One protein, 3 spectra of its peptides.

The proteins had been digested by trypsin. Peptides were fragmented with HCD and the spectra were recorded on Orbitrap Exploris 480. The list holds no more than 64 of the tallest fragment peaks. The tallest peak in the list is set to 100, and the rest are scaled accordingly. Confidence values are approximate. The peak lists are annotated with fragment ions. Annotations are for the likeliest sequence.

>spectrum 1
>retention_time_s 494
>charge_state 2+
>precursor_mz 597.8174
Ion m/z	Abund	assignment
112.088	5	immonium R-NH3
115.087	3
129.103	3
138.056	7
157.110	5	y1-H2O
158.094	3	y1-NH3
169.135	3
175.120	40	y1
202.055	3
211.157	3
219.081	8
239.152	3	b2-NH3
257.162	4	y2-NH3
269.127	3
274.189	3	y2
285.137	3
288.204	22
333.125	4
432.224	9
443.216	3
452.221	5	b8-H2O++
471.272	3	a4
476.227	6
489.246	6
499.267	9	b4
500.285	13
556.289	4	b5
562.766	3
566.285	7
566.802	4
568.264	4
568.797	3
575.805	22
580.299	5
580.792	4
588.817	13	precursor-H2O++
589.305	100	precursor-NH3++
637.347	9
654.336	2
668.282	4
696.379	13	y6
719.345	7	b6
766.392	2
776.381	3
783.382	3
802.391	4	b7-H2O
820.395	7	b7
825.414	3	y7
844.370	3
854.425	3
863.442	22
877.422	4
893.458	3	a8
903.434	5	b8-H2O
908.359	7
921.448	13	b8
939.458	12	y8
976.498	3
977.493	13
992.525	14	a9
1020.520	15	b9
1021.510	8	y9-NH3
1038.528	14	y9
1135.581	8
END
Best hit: RVNEGYTTVR
ID confidence: 99%
Probable co-eluting peptide: AM[+15.9949]NPEHPDLR/2 at m/z 598.28, with 219.081 is b2; 288.204 is y2; 333.125 is b3; 500.285 is y4; 637.347 is y5; 766.392 is y6; 863.442 is y7; 908.359 is b8

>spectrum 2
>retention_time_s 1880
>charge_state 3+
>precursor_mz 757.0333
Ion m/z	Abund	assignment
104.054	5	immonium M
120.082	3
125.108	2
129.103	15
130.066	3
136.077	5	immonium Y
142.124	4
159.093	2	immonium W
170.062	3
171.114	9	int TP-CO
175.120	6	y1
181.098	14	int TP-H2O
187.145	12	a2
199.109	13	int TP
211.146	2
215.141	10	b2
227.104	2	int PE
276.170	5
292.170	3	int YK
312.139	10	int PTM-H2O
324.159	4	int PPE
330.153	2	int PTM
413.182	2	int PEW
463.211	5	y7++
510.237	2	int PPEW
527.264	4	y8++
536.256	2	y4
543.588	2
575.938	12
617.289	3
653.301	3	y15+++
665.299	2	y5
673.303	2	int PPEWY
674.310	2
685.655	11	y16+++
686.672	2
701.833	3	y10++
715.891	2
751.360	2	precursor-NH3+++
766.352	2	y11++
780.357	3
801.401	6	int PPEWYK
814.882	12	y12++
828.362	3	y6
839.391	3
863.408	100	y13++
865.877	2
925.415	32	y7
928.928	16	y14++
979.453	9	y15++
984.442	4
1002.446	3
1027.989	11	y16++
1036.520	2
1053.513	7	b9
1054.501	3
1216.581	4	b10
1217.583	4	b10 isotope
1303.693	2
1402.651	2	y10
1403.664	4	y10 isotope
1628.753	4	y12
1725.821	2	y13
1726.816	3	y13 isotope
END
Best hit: LTPTMPPEWYKPYEETMR
ID confidence: 99%

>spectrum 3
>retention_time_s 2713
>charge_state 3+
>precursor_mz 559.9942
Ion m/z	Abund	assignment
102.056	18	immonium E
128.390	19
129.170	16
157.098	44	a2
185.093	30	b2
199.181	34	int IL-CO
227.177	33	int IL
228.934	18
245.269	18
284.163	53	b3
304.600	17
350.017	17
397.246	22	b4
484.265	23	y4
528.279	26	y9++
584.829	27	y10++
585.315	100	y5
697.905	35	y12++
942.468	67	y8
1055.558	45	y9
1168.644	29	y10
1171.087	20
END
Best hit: SPVILLLDEITAHTR
ID confidence: 99%

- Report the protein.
  2-oxoacid:acceptor oxidoreductase subunit alpha (C3Y92_08655, A0A4P6HJK0, Solidesulfovibrio carbinolicus).

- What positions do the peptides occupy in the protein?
  SPVILLLDEITAHTR (170-184), LTPTMPPEWYKPYEETMR (201-218), RVNEGYTTVR (351-360).

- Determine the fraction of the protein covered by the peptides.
  They account for 43 of the protein's 380 residues (11%).